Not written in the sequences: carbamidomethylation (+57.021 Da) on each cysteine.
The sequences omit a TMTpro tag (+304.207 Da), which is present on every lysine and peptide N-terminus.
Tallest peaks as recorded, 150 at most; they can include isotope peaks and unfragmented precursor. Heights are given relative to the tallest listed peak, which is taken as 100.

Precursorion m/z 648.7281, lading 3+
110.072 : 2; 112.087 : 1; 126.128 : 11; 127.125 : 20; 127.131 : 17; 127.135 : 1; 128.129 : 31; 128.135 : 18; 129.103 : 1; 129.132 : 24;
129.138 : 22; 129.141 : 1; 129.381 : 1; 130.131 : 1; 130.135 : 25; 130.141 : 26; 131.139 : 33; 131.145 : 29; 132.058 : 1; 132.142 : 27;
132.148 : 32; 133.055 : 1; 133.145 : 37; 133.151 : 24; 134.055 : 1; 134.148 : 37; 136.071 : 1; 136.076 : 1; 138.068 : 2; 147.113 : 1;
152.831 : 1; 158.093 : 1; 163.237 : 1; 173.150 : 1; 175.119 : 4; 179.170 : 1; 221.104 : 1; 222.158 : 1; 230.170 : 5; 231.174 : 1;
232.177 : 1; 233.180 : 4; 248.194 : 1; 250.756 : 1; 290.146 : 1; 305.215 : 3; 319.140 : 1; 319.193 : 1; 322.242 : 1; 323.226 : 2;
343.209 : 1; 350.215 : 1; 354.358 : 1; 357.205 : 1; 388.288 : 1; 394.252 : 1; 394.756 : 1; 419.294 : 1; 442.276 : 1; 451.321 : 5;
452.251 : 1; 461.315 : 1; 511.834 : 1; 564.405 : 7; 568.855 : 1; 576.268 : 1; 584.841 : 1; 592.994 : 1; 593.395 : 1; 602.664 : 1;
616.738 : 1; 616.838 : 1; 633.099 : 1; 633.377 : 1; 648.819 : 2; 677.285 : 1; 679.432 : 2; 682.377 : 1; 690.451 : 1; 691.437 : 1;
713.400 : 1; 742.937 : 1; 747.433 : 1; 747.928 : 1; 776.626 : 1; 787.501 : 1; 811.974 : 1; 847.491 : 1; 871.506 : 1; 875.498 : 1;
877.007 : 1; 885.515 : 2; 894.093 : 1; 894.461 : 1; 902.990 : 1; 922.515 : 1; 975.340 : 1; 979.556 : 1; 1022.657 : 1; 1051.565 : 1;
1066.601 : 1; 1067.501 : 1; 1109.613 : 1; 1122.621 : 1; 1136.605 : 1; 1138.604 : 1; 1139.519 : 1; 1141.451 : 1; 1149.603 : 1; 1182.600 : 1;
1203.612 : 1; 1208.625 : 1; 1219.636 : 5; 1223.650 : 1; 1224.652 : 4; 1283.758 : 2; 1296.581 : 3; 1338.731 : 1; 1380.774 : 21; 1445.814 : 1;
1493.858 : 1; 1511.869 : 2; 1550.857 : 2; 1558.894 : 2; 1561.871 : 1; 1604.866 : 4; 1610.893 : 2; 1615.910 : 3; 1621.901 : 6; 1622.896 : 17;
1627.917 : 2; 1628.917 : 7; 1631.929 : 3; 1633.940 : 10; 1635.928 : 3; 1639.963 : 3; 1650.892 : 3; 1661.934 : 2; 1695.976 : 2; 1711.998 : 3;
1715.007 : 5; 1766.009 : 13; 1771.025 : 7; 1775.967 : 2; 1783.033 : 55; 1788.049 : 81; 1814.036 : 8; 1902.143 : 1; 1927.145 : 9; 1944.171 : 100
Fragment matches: R-NH3 immonium (112.087), tag reporter (126.128), tag reporter (127.125), tag reporter (127.131), tag reporter (127.135), tag reporter (128.129), tag reporter (128.135), tag reporter (129.132), tag reporter (129.138), tag reporter (129.141), tag reporter (130.131), tag reporter (130.135), tag reporter (130.141), tag reporter (131.139), tag reporter (131.145), tag reporter (132.142), tag reporter (132.148), tag reporter (133.145), tag reporter (133.151), tag reporter (134.148), tag ion (305.215), y(1) (451.321), b(1) (461.315), b(3) 2+ (511.834), y(2) (564.405), b(4) 2+ (568.855), b(5) 2+ (633.377), y(3) (679.432), b(6)-NH3 2+ (682.377), b(7) 2+ (747.433), y(5) (922.515), b(3) (1022.657), y(6) (1051.565), b(6) (1380.774), b(7) (1493.858), precursor (1944.171)
Ranked matches: {"RKENEDLK": "90%"}
Mods: only the fixed ones
Elemental formula: C66[13C]21H149N17[15N]6O25
Theoretical neutral mass: 1943.1622 Da
Precursor error: +0.2 ppm
Intensity explained: 62%
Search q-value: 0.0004
Source protein: Uncharacterized protein LOC103052469 (LOC103052469, A0A9F2R6W5)
Organism: Python bivittatus

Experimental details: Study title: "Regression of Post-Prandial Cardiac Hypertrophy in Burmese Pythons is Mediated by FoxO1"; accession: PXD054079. Derived from Python bivittatus. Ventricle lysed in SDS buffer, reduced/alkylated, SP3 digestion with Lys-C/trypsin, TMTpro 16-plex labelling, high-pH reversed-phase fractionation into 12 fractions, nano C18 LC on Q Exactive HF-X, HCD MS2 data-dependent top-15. Recorded for this sample: material: heart ventricle tissue; mixed: pooled feeding timepoints (TMT multiplex). The protease used was trypsin. The instrument was Q Exactive HF-X. Peaks come from MaxQuant's processed lists, in which most multiply charged fragments are given as 1+.